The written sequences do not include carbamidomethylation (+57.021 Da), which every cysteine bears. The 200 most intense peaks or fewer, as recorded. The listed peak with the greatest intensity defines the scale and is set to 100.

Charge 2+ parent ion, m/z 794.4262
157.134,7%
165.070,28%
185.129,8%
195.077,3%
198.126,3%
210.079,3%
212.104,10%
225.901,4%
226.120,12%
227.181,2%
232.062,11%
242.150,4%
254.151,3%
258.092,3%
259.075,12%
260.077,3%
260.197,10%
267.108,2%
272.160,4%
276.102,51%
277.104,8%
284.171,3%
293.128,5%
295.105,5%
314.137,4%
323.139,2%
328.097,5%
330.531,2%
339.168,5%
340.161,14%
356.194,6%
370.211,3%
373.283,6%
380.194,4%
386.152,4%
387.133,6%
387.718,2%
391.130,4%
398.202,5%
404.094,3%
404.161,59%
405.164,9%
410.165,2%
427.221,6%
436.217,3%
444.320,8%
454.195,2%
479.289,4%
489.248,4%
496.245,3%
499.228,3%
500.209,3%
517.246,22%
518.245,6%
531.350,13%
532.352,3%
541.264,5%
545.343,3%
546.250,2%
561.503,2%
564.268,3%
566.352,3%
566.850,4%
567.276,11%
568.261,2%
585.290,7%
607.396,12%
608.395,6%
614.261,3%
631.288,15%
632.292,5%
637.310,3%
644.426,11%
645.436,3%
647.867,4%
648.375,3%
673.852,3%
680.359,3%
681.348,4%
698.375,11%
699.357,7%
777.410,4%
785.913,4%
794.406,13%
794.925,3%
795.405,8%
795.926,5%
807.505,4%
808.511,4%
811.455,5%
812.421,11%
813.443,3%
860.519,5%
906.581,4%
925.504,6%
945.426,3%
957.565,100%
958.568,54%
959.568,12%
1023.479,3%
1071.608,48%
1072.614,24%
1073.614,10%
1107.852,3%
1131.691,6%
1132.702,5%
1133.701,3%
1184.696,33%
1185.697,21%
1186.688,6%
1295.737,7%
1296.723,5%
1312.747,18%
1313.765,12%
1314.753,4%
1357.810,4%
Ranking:
1) M[+15.9949]QQLNPSEISALIK (very high, 99%)
Elemental formula: C68H118N18O23S
Precursor mass error: +2.6 ppm
Explained peaks:
- 260.197: y2
- 373.283: y3
- 444.320: y4
- 531.350: y5
- 860.519: y8
- 957.565: y9
- 479.289: y9²⁺
- 1071.608: y10
- 1184.696: y11
- 1312.747: y12
- 276.102: b2
- 404.161: b3
- 517.246: b4
- 631.288: b5
- 1295.737: y12-NH3
- 212.104: b2-CH4SO
- 258.092: b2-H2O
- 259.075: b2-NH3
- 340.161: b3-CH4SO
- 386.152: b3-H2O
- 387.133: b3-NH3
- 614.261: b5-NH3
- 489.248: a4
- 785.913: parent-NH3²⁺
- 157.134: int AL-CO
- 185.129: int AL
- 242.150: int QL
- 254.151: int ISA-H2O
- 272.160: int ISA
- 314.137: int PSE
- 356.194: int QLN
- 370.211: int QQL
- 427.221: int PSEI
- 585.290: int PSEISA
- 260.077: b2-NH3 13C
- 277.104: b2 13C
- 405.164: b3 13C
- 518.245: b4 13C
- 532.352: y5 13C
- 632.292: b5 13C
- 958.568: y9 13C
- 959.568: y9 13C2
- 1072.614: y10 13C
- 1073.614: y10 13C2
- 1185.697: y11 13C

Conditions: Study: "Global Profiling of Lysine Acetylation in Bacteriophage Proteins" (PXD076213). Peptides were generated by digestion with trypsin. Fragmentation: HCD; instrument: Q Exactive HF.